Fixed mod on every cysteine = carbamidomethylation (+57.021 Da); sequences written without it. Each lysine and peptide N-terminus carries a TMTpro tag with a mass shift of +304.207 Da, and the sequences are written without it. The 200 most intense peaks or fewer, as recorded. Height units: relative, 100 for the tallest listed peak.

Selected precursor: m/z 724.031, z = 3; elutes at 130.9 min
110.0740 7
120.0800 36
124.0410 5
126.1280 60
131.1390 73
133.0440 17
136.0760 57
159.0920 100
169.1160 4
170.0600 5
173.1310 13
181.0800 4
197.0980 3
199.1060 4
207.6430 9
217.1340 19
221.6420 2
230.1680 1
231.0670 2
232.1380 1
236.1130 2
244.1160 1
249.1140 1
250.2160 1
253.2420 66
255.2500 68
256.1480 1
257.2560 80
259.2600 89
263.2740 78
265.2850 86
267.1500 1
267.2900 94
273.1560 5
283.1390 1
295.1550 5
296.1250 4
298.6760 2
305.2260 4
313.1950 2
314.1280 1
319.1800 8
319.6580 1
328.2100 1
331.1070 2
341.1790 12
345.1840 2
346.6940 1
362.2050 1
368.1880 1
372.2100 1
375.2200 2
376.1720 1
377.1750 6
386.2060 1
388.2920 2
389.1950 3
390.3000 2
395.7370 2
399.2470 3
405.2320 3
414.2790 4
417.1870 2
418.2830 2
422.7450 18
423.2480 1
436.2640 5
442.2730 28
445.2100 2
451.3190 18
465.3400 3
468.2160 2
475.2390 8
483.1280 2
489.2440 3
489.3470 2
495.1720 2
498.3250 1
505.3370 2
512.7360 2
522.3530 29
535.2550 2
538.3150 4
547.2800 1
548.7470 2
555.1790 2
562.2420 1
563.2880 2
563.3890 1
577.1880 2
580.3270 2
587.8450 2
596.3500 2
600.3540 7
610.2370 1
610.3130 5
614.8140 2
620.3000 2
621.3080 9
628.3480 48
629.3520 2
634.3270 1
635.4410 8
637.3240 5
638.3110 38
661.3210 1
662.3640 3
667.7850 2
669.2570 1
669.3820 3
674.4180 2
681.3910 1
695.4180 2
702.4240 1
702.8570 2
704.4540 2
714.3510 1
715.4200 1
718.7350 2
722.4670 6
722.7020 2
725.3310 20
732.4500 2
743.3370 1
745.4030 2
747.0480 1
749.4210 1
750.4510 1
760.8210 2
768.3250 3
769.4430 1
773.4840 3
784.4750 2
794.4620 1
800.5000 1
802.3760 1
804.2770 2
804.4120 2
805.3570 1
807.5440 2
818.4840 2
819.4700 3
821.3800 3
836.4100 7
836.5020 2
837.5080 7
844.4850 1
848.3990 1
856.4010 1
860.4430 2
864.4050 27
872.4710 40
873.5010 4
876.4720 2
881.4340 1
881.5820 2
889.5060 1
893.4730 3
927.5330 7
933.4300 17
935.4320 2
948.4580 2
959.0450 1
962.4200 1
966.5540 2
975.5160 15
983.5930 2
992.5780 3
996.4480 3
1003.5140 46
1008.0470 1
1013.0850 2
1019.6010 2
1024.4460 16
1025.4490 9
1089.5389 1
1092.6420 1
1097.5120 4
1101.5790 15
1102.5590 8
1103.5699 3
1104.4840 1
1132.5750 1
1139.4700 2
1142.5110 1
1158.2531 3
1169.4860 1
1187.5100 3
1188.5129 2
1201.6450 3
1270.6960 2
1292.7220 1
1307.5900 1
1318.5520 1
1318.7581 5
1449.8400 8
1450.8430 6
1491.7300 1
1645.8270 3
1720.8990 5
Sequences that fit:
- MDSPECYFNSLAK | high, 99%
PTMs: only the fixed ones; Calculated monoisotopic mass: 2169.0732 Da; Explained intensity: 24%; Measured neutral mass: 2169.071 Da; Order not shown by the fragments: M1-S3, P4-E5, N9-S10
Fragment ions:
imm F: 120.08
reporter ion: 126.13
reporter ion: 131.14
imm C(cam): 133.04
imm Y: 136.08
y(1): 451.32
y(2)-NH3: 505.34
y(2): 522.35
a(3): 610.31
b(3)-H2O: 620.30
y(3): 635.44
b(3): 638.31
y(4)-H2O: 704.45
a(5): 836.41
y(5): 836.50
b(5): 864.41
y(6)-NH3: 966.55
y(6): 983.59
a(6): 996.45
b(6): 1024.45
b(6) iso1: 1025.45
b(7)-H2O: 1169.49
b(7): 1187.51
b(7) iso1: 1188.51

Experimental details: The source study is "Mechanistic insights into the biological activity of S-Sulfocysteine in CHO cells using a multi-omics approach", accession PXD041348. Origin (species): Cricetulus griseus. The sample: run type: fraction series; strain: CHO-K1 GS; material: cells; extract: tryptic peptides, high pH reversed-phase fraction; fraction: fraction 3. Proteolysis: trypsin. Data acquired on timsTOF Pro.